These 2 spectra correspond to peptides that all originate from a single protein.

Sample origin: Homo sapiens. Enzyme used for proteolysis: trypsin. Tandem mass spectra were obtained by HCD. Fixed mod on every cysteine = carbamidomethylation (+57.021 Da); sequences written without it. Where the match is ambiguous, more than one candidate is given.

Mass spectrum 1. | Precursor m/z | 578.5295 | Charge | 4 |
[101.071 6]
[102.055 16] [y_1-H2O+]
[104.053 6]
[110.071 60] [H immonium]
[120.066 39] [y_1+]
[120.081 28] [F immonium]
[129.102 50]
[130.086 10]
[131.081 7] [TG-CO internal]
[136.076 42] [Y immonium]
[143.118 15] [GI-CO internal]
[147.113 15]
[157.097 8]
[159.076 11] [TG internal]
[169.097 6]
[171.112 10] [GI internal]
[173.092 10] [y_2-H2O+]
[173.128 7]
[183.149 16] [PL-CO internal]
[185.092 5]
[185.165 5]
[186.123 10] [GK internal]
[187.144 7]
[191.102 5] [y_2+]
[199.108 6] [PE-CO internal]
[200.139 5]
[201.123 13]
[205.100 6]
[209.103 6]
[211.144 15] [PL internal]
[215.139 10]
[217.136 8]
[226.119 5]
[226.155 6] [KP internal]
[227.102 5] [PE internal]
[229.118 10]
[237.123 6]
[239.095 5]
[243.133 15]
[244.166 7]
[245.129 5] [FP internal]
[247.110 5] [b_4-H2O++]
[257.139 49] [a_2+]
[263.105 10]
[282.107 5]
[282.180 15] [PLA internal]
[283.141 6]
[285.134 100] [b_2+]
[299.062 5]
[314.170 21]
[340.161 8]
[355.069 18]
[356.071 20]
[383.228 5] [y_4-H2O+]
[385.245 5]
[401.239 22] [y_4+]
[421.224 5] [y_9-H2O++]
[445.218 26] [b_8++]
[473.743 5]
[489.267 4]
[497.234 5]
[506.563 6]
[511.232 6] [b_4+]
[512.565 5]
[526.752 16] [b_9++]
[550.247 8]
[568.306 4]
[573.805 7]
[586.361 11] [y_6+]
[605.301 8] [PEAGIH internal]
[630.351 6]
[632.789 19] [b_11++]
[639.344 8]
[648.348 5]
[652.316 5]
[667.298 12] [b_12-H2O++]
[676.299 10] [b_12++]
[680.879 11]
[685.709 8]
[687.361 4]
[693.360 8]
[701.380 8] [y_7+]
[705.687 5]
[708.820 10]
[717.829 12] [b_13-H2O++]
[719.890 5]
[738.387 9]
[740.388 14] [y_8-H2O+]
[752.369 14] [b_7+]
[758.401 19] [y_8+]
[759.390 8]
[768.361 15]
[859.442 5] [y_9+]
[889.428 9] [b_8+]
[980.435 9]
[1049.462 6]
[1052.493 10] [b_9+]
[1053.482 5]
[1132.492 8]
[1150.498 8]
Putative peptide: HFPEAGIHYPDSTTGDGKPLAT, 0.99

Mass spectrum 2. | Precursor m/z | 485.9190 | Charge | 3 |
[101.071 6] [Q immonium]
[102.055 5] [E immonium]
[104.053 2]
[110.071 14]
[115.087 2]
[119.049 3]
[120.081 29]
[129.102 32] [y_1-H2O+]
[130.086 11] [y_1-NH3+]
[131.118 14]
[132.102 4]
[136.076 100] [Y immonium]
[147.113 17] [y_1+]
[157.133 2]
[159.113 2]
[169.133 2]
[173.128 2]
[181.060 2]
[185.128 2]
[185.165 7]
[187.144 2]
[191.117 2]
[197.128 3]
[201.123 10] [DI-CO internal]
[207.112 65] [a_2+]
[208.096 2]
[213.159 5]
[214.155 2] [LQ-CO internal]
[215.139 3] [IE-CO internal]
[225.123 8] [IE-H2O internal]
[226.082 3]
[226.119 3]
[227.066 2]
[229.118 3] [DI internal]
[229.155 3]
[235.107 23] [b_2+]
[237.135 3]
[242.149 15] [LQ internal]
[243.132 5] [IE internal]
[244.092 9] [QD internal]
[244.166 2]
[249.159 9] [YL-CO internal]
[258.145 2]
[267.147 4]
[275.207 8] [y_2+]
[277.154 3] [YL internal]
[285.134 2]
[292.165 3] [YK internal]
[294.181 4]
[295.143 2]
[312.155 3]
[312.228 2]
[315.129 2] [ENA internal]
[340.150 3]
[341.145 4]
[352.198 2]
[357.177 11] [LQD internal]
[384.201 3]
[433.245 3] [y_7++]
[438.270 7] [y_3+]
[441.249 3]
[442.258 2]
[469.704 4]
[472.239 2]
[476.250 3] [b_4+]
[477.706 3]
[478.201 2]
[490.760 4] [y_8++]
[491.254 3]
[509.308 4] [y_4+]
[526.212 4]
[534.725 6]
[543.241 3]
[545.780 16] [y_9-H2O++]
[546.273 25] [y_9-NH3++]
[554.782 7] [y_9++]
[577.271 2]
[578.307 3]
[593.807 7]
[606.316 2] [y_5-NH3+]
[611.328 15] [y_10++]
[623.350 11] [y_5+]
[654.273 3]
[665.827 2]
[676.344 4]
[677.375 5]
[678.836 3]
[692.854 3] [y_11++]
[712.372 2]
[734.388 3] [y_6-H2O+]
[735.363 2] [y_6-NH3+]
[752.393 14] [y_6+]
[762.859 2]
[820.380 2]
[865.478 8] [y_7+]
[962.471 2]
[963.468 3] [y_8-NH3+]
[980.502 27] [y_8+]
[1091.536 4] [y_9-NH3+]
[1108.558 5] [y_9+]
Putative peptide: AYLQDIENAYKK, 0.99

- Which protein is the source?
  NADH dehydrogenase [ubiquinone] 1 alpha subcomplex subunit 10, mitochondrial (NDUFA10, O95299).

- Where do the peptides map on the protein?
  HFPEAGIHYPDSTTGDGKPLAT (85-106), AYLQDIENAYKK (232-243).

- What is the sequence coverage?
  Residue count: 34 covered of 355 total (10%).